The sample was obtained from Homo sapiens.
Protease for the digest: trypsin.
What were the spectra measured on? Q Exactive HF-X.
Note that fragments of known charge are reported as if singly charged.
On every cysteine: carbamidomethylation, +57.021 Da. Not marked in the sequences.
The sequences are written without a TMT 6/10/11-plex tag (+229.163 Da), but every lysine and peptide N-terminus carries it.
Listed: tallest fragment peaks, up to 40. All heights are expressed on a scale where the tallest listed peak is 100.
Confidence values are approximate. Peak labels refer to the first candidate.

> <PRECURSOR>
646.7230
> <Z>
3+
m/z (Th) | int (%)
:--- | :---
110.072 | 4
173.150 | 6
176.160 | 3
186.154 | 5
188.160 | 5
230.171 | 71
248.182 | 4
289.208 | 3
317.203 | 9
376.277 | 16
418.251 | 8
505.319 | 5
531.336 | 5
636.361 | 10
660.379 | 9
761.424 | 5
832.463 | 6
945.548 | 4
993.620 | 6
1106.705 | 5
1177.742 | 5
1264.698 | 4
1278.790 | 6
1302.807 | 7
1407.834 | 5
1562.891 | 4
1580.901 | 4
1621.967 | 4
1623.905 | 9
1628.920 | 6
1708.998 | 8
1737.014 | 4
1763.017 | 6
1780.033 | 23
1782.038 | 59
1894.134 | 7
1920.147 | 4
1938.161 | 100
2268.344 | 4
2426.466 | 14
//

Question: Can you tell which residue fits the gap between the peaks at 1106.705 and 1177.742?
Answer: Difference 71.037, in line with alanine (A) (residue mass 71.037).

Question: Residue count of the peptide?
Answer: Peptide length = 11 residues.

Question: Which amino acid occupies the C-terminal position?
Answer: K (lysine).

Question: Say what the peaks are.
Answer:
  376.277 y1 +K
  505.319 y2 +E
  636.361 y3 +M
  993.620 y4 +K
  1106.705 y5 +L
  1177.742 y6 +A
  1278.790 y7 +T
  1407.834 y8 +E
  1621.967 y10 +TI
  317.203 b1 +S
  418.251 b2 +T
  531.336 b3 +I
  660.379 b4 +E
  761.424 b5 +T
  832.463 b6 +A
  945.548 b7 +L
  1302.807 b8 +K
  1562.891 b10 +ME
  289.208 a1
  1938.161 precursor
  230.171 tag ion

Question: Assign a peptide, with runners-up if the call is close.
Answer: STIETALKMEK
Reliability: almost certain
Could also be: none

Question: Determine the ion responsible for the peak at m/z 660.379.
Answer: m/z 660.379 is b4: the first 4 residues (STIE), charge 1+.

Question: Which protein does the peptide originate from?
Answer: Translational activator of cytochrome c oxidase 1 (TACO1, Q9BSH4), residues 120 to 130.

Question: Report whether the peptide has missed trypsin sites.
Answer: Missed cleavage count: 1; located after K8.

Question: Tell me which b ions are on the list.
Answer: b1, b2, b3, b4, b5, b6, b7, b8 and b10.